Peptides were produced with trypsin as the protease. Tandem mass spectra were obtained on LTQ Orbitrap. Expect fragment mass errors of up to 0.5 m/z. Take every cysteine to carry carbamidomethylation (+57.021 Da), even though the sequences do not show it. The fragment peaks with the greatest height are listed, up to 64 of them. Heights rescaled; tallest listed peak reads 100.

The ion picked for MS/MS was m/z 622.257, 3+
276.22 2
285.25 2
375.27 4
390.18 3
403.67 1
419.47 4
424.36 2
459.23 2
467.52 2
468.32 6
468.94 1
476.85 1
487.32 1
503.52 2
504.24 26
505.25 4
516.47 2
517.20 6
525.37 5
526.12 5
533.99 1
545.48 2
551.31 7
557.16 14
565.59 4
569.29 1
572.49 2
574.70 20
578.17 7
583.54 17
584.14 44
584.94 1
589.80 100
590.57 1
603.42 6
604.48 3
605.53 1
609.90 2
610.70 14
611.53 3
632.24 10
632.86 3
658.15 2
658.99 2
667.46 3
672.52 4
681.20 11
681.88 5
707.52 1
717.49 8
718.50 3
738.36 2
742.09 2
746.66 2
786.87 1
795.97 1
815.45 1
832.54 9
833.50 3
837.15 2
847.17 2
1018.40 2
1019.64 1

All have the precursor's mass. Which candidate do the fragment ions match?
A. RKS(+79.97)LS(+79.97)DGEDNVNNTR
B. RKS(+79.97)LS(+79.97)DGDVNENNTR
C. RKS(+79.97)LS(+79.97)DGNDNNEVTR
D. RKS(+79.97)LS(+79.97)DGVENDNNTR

A, namely RKS(+79.97)LS(+79.97)DGEDNVNNTR. Match counts for b and y ions: 16 for A, 13 for B, 10 for C and 11 for D.

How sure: confident, 99%
Marked peaks: y3 390.18 | y4 504.24 | y5 603.42 | y6 717.49 | y7 832.54 | b2 285.25 | b9++ 574.70 | b11++ 681.20 | b12++ 738.36 | b6-H3PO4++ 375.27 | b8-H3PO4++ 468.32 | b9-H3PO4++ 526.12 | p-H3PO4+++ 589.80 | y4 13C 505.25 | y5 13C 604.48 | y6 13C 718.50 | y7 13C 833.50